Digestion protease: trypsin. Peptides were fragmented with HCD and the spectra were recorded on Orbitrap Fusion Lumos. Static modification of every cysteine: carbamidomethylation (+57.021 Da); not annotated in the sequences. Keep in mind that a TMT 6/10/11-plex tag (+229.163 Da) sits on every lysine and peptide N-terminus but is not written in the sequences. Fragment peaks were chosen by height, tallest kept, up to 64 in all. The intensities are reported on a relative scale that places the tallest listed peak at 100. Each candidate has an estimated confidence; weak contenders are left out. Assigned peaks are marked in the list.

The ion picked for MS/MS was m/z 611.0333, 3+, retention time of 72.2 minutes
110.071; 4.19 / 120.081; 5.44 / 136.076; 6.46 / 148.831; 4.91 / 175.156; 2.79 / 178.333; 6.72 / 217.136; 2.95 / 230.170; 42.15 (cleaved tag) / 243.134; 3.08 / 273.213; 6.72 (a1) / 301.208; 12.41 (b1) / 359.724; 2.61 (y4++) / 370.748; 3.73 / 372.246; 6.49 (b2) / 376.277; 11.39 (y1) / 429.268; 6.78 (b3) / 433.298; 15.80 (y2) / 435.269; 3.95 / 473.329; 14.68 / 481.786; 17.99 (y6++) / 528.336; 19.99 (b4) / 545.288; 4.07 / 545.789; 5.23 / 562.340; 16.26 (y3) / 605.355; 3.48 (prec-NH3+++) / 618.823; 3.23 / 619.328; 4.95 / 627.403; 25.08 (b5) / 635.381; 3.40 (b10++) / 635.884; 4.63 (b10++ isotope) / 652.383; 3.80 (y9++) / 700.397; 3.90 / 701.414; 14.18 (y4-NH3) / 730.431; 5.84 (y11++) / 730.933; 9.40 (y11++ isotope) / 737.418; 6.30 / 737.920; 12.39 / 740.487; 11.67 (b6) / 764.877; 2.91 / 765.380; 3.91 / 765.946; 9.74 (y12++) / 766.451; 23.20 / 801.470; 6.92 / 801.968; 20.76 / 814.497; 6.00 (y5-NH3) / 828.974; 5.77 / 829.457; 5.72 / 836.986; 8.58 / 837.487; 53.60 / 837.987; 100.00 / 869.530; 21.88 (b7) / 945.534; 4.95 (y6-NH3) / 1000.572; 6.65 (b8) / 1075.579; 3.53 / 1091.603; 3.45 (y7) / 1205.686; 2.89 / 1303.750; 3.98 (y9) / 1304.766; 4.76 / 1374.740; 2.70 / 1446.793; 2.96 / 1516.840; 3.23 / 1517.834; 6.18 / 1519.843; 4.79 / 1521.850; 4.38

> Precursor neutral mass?
Taking the proton mass 1.00728 off the m/z and then multiplying by 3 gives 1830.078 Da.

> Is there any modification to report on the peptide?
Modifications to report: none.

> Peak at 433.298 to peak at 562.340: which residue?
Peak-to-peak difference 129.042; matches glutamate (E), residue mass 129.043.

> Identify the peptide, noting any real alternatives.
AAGVVLEMIREGK, probability 99%

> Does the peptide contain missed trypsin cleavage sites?
The enzyme failed to cut after R10, giving a count of 1.